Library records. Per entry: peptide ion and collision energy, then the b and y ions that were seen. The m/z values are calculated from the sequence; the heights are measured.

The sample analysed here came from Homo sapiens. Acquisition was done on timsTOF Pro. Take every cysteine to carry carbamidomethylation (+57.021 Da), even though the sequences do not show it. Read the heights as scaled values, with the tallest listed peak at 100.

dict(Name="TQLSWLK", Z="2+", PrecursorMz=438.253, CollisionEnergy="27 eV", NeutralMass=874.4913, peakList={260.197: (76, "y2"), 430.230: (100, "b4"), 446.276: (44, "y3"), 533.308: (76, "y4"), 646.392: (33, "y5"), 774.451: (27, "y6")})

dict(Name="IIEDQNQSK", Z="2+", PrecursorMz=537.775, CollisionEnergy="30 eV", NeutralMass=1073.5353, peakList={476.246: (38, "y4"), 604.305: (62, "y5"), 719.332: (54, "y6"), 848.374: (100, "y7"), 961.458: (83, "y8")})

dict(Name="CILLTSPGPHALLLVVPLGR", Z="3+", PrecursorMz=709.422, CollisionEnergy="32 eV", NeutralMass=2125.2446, peakList={387.206: (81, "b3"), 442.277: (54, "y4"), 541.346: (69, "y5"), 601.338: (33, "b5"), 630.842: (56, "b12²⁺"), 640.414: (32, "y6"), 671.422: (50, "y13²⁺"), 719.948: (98, "y14²⁺"), 753.498: (39, "y7"), 763.464: (28, "y15²⁺"), 813.988: (42, "y16²⁺"), 866.582: (33, "y8"), 870.530: (100, "y17²⁺"), 927.072: (38, "y18²⁺"), 979.666: (49, "y9"), 1050.703: (56, "y10"), 1341.837: (54, "y13")})

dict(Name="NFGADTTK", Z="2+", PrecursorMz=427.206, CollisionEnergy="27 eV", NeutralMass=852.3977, peakList={262.119: (48, "b2"), 464.235: (54, "y4"), 535.272: (100, "y5"), 592.294: (70, "y6"), 739.362: (46, "y7")})

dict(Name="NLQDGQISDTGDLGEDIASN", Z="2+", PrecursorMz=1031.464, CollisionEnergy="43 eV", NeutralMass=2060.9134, peakList={356.193: (56, "b3"), 471.220: (100, "b4"), 528.241: (30, "b5"), 648.284: (53, "y6"), 656.300: (65, "b6"), 705.305: (34, "y7"), 769.384: (60, "b7"), 818.389: (62, "y8"), 856.416: (51, "b8"), 933.416: (65, "y9"), 971.443: (42, "b9"), 990.437: (59, "y10"), 1091.485: (77, "y11"), 1129.512: (62, "b11"), 1206.512: (6, "y12"), 1293.544: (39, "y13"), 1658.714: (27, "b16")})

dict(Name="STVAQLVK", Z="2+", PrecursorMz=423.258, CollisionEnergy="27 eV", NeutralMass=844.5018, peakList={246.181: (3, "y2"), 359.193: (9, "b4"), 359.265: (28, "y3"), 487.324: (37, "y4"), 558.361: (100, "y5"), 600.335: (19, "b6"), 657.429: (74, "y6"), 699.404: (12, "b7"), 758.477: (22, "y7")})

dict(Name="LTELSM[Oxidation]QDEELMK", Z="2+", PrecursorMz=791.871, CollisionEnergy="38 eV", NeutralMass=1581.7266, peakList={457.266: (13, "b4"), 764.349: (37, "y6"), 892.408: (92, "y7"), 1039.443: (83, "y8"), 1126.475: (97, "y9"), 1239.560: (60, "y10"), 1368.602: (100, "y11")})

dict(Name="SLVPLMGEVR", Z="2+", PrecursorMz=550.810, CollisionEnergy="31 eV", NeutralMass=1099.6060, peakList={274.187: (20, "y2"), 300.192: (23, "b3"), 397.245: (15, "b4"), 460.251: (16, "y4"), 510.329: (19, "b5"), 591.292: (61, "y5"), 704.376: (33, "y6"), 801.429: (100, "y7"), 900.497: (13, "y8")})